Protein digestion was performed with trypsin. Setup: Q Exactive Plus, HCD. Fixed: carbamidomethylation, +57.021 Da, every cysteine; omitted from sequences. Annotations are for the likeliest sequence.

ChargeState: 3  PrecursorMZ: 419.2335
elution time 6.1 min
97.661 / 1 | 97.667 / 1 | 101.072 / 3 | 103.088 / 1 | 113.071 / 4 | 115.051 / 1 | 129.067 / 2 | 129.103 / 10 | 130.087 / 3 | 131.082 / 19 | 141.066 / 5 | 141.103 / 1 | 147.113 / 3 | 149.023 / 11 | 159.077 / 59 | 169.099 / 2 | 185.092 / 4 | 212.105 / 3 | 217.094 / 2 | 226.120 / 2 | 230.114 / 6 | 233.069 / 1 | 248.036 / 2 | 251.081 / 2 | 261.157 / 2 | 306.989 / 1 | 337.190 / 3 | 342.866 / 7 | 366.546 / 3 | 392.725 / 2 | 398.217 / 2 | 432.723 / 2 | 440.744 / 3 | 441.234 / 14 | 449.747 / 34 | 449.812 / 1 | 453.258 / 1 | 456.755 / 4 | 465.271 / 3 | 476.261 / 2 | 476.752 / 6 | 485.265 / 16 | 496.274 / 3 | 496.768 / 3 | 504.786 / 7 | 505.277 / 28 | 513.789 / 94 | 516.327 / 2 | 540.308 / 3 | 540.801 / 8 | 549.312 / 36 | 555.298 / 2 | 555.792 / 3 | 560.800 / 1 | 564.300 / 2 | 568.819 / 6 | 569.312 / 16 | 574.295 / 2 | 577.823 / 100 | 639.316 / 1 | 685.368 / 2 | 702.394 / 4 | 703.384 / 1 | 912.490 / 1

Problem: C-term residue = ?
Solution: Lysine (K).

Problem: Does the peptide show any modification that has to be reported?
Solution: No modifications to list.

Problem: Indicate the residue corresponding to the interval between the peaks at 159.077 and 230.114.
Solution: That is a gap of 71.037, so it matches alanine (A) (residue mass 71.037).

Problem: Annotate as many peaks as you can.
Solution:
* 577.823 = y11++
* 513.789 = y9++
* 159.077 = b2+
* 549.312 = y10++
* 505.277 = y9-NH3++
* 131.082 = y2++
* 569.312 = y11-NH3++
* 129.103 = y1-H2O+
* 540.801 = y10-NH3++
* 342.866 = y9+++
* 504.786 = y9-H2O++
* 230.114 = b3+
* 568.819 = y11-H2O++
* 141.066 = b2-H2O+
* 456.755 = y8-NH3++
* 702.394 = y6+
* 147.113 = y1+
* 465.271 = y8++
* 130.087 = y1-NH3+
* 101.072 = GA-CO internal
* 540.308 = y10-H2O++
* 366.546 = y10+++
* 212.105 = b3-H2O+
* 261.157 = y2+
* 555.298 = b11++
* 226.120 = GAP internal
* 169.099 = AP internal
* 129.067 = GA internal
* 516.327 = y4+
* 685.368 = y6-NH3+
* 141.103 = AP-CO internal

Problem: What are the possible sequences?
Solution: TGAPARGERVNK [99%]